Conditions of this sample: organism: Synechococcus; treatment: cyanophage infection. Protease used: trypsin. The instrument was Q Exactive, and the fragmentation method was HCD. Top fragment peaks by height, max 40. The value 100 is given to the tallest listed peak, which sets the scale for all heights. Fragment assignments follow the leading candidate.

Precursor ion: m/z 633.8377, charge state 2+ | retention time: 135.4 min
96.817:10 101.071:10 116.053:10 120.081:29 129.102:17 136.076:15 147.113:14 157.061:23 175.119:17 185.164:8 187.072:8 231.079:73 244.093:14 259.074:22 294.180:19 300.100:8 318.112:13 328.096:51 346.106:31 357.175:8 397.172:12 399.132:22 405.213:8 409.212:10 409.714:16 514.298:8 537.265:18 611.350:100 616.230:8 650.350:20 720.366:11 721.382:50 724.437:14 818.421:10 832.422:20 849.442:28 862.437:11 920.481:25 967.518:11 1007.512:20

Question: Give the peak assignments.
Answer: 101.071 -> immonium Q, 175.119 -> y1, 187.072 -> b2, 357.175 -> LDQ internal, 397.172 -> b4-H2O, 514.298 -> y4, 611.350 -> y5, 724.437 -> y6, 832.422 -> b8-H2O, 967.518 -> y8

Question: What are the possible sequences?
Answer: EGLDQLPPLER
Chance of being right: 0.99